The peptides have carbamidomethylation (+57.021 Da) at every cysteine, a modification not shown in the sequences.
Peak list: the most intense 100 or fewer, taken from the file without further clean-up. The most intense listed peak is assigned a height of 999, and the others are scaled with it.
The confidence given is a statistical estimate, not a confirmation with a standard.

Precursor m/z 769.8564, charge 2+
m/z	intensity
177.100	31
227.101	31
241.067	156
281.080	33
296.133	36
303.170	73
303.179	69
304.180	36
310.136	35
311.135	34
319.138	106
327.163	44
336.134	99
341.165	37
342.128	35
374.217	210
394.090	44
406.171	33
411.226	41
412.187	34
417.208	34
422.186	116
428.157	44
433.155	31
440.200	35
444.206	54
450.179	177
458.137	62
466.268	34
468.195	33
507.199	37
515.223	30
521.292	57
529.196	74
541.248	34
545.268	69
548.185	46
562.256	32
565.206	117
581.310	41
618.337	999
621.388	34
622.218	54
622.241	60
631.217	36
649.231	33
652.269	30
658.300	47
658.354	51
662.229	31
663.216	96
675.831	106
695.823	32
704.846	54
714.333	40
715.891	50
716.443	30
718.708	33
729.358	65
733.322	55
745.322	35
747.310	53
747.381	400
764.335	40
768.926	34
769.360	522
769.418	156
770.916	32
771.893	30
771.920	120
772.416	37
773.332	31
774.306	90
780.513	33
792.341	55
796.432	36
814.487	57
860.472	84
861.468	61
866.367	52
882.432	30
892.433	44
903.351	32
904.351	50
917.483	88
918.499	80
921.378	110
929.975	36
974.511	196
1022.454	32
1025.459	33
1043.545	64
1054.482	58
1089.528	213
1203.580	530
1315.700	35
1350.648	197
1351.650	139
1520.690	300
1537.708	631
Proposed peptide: MGFNN[+0.9840]GGLEPFAQR
Conf.: 99%
Modified residues: deamidation on N5
Chemical formula: C67H99N19O21S
Monoisotopic mass: 1537.6984 Da
Error: -0.1 ppm
Explained intensity: 50%
Bond coverage: 11 of 13
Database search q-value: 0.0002
Order not fixed by the main ion series: M1-G2, Q13-R14
Fragment assignments: 303.179 (y2), 374.217 (y3), 521.292 (y4), 618.337 (y5), 747.381 (y6), 860.472 (y7), 917.483 (y8), 974.511 (y9), 1089.528 (y10), 545.268 (y10++), 1203.580 (y11), 1350.648 (y12), 675.831 (y12++), 336.134 (b3), 450.179 (b4), 565.206 (b5), 622.218 (b6), 792.341 (b8), 921.378 (b9), 729.358 (y6-H2O), 695.823 (y13-NH3++), 433.155 (b4-NH3), 548.185 (b5-NH3), 662.229 (b7-NH3), 903.351 (b9-H2O), 904.351 (b9-NH3), 422.186 (a4), 227.101 (internal EP), 319.138 (internal GFN), 861.468 (y7 13C), 1351.650 (y12 13C)

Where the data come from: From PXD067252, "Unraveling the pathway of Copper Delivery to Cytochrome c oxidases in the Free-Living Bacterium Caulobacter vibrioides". Species of origin: Caulobacter vibrioides NA1000. The study examines how Caulobacter vibrioides delivers copper to its aa3-type and cbb3-type cytochrome c oxidases, including the roles of the FixI ATPase, the PccA chaperone, CtaG and the outer membrane receptor TccA. Label-free proteomics compared whole-cell proteomes of wild type and Cu-trafficking or oxidase mutants, and of cells grown aerobically or microaerobically in PYE medium. Recorded for this sample: strain: NA1000; material: whole cells. Proteolysis: trypsin. Spectrometer: timsTOF Pro.